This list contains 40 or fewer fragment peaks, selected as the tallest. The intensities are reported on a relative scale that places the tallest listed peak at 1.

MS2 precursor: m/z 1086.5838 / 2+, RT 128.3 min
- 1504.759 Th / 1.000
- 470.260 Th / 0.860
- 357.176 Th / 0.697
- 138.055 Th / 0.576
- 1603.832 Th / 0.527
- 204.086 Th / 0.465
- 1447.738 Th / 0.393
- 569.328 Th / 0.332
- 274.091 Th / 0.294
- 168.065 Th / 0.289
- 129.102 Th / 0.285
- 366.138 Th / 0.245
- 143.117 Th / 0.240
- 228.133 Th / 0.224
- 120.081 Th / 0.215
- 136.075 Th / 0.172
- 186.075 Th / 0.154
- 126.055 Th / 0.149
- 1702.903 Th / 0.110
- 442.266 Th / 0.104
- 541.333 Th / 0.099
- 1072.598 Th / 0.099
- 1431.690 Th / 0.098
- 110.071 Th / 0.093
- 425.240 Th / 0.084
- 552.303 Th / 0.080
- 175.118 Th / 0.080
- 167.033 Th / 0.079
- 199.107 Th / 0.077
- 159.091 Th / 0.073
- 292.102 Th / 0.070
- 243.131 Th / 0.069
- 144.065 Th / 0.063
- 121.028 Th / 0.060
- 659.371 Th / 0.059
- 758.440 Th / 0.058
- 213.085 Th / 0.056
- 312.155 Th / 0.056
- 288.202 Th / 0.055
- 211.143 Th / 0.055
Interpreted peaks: y1 at 175.118, y2 at 288.202, y5 at 659.371, y6 at 758.440, y9 at 1072.598, y12 at 1447.738, y13 at 1504.759, y14 at 1603.832, y15 at 1702.903, b2 at 228.133, b3 at 357.176, b4 at 470.260, b5 at 569.328, a1 at 143.117, a4 at 442.266, a5 at 541.333, int EL at 243.131, Imm-Y at 136.075
Peptide call: [Carbamidomethyl]-LGELVVGPYDNTVVLEELR
Confidence in the match: moderate, 65%
Next best: other, very weak, 35%
Observed mass: 2171.153 Da

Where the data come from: This sample is of Homo sapiens origin. Digestion was done with trypsin. Run on Q Exactive.